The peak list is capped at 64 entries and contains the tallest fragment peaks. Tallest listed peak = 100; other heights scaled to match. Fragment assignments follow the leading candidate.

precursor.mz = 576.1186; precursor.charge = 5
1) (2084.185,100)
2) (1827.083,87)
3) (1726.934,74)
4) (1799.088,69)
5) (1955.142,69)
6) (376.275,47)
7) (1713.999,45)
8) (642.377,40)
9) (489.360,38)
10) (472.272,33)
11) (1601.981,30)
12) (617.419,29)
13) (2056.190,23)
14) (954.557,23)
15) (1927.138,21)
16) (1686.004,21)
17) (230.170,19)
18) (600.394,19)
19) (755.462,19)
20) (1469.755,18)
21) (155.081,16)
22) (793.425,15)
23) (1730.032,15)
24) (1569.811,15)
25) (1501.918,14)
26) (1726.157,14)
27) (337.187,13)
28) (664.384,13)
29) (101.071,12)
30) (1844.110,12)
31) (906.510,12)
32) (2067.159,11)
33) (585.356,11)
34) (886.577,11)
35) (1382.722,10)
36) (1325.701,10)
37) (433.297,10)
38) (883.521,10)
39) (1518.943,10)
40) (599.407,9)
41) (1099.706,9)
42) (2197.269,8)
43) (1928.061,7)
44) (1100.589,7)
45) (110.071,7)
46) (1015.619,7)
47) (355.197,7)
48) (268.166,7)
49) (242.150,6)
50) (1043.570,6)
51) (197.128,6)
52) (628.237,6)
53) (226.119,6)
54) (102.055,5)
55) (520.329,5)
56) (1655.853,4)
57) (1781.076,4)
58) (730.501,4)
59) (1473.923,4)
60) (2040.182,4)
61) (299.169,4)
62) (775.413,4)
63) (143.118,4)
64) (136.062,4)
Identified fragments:
376.275,y1
642.377,b5
472.272,b3
954.557,b8
230.170,whole tag
755.462,b6
1469.755,y13
793.425,y6
664.384,y5
101.071,imm. Q
906.510,y7
585.356,b4
1382.722,y12
1325.701,y11
433.297,y2
883.521,b7
1100.589,y9
110.071,imm. H
355.197,internal PGLS
268.166,internal PGL
1043.570,y8
226.119,internal APG
102.055,imm. E
520.329,y3
1655.853,y15
299.169,internal GQI
775.413,y6-H2O
Call: (+229.16)-GGQIGLQAPGLSVSGPQGHLESGSGK(+229.16) (0.99)
Elemental formula: C118[13C]8H208N34[15N]2O40 | Monoisotopic mass: 2875.5558 Da | Precursor error: +0.3 ppm | Intensity explained: 30% | Cleavages seen: 18 of 25 | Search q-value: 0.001 | Measured neutral mass: 2875.557 Da | Residues whose order the peaks leave open: G1-Q3, P9-L11, S12-V13, P16-Q17, S22-G23

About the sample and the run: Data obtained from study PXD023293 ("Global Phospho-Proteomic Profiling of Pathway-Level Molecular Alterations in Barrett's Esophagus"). Sample origin: Homo sapiens. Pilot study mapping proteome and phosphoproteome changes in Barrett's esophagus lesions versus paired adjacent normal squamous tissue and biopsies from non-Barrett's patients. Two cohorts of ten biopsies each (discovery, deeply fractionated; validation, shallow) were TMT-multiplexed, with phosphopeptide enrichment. Recorded for this sample: material: esophageal biopsy; multiplexed: Barrett's esophagus, paired adjacent normal and non-Barrett's control biopsies. The protease here was trypsin. MS instrument: Q Exactive HF-X. Charge deconvolution was applied to those fragments whose charge was readable.